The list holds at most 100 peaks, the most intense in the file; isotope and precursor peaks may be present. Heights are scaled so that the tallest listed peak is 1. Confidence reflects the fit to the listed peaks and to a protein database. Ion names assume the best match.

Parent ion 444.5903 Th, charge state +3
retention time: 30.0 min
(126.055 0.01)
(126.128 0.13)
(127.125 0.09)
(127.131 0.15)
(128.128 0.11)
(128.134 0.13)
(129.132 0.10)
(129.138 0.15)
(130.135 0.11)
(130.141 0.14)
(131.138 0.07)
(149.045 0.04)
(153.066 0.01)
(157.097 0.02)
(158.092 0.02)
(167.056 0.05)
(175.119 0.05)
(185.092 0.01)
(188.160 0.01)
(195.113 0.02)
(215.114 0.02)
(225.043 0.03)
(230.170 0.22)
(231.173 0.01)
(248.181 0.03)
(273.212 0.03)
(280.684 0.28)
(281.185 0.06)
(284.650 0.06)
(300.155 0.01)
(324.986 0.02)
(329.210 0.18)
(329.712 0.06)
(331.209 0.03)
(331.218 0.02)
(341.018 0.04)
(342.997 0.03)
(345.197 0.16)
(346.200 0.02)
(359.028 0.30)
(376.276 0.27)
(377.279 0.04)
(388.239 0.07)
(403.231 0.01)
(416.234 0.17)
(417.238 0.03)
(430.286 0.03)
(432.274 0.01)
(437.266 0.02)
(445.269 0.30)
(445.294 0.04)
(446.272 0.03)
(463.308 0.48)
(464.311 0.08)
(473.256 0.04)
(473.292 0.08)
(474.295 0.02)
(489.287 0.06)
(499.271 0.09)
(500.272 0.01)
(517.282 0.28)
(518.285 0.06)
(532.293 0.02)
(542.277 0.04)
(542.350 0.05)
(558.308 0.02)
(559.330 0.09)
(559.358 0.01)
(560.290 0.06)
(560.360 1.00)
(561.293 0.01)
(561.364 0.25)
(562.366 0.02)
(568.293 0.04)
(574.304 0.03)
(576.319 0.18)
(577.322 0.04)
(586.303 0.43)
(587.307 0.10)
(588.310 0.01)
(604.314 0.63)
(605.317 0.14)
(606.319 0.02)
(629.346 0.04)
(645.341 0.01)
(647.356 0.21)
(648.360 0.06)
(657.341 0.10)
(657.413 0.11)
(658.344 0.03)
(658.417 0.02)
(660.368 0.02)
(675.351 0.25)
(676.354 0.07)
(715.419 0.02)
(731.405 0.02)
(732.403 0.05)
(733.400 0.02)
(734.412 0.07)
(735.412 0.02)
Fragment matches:
mz,ion
560.360,y3
604.314,b4
463.308,y2
586.303,b4-H2O
517.282,b3
280.684,y3 2+
376.276,y1
561.364,y3 isotope
675.351,b5
230.170,cleaved tag
647.356,a5
576.319,a4
329.210,y4 2+
416.234,b2
345.197,b1
127.131,reporter
129.138,reporter
130.141,reporter
605.317,b4 isotope
128.134,reporter
126.128,reporter
130.135,reporter
657.413,y4
128.128,reporter
587.307,b4-H2O isotope
129.132,reporter
657.341,b5-H2O
127.125,reporter
499.271,b3-H2O
464.311,y2 isotope
131.138,reporter
676.354,b5 isotope
388.239,a2
648.360,a5 isotope
281.185,y3 2+ isotope
329.712,y4 2+ isotope
489.287,a3
518.285,b3 isotope
542.350,y3-H2O
577.322,a4 isotope
445.294,y2-H2O
377.279,y1 isotope
658.344,b5-H2O isotope
417.238,b2 isotope
562.366,y3 2nd isotope
658.417,y4 isotope
606.319,b4 2nd isotope
346.200,b1 isotope
195.113,PP internal
157.097,PS-CO internal
231.173,cleaved tag isotope
500.272,b3-H2O isotope
185.092,PS internal
588.310,b4-H2O 2nd isotope
Matches:
1) (tmt)-DATSAPPSK(tmt) (0.99)
Modified residues: a TMT 6/10/11-plex tag on the N-terminus and a TMT 6/10/11-plex tag on K9 | Molecular formula: C52[13C]8H100N12[15N]2O19 | Calculated mass: 1330.7498 Da | Precursor mass error: -0.6 ppm | Intensity explained: 80% | Backbone bonds with an ion: 8 of 8 | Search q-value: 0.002 | Taxon: Drosophila melanogaster | Observed mass: 1330.749 Da | Order taken from the database: none

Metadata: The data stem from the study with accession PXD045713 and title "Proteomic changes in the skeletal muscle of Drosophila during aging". Biological source: Drosophila melanogaster. Enzymatic digestion was performed using trypsin. Spectra were recorded on Orbitrap Fusion using HCD fragmentation.